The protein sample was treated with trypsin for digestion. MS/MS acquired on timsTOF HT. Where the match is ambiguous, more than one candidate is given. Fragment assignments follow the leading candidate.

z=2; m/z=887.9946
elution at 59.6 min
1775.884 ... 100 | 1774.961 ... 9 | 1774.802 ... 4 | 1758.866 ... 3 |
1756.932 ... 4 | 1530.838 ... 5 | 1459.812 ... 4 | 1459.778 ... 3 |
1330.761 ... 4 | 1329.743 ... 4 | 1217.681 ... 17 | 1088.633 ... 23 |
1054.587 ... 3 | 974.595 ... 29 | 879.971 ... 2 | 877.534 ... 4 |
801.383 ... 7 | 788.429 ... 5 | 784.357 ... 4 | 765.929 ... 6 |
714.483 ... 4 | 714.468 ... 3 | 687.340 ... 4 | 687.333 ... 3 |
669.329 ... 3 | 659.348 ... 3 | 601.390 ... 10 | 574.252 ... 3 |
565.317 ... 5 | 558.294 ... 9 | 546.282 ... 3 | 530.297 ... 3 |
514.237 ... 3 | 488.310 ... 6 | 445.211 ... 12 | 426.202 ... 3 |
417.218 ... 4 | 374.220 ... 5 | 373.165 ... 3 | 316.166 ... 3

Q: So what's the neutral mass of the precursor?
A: 1773.975 Da, found by subtracting 1.00728 from the m/z and multiplying the difference by 2.

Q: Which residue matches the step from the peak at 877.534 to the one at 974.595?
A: The gap amounts to 97.061; the matching residue is proline (P) at residue mass 97.053.

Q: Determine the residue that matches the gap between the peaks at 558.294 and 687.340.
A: A residue mass of 129.043, that of glutamate (E), matches the observed gap of 129.046.

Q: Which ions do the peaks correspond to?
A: 974.60 is y(8), 1088.63 is y(9), 1217.68 is y(10), 445.21 is b(4), 601.39 is y(5), 558.29 is b(5), 1774.96 is precursor, 801.38 is b(7), 765.93 is y(13) 2+, 488.31 is y(4), 1530.84 is y(13), 687.34 is b(6), 1330.76 is y(11), 417.22 is a(4), 877.53 is y(7), 1459.81 is y(12), 784.36 is b(7)-NH3, 714.48 is y(6), 659.35 is a(6), 669.33 is b(6)-H2O, 316.17 is b(3)

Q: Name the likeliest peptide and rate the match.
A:
1. MLAELENPYILLVEK, almost certain, 99%

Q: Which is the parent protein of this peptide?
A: Chaperonin GroEL (groL, A0A3M7TK91), residues 211 to 225.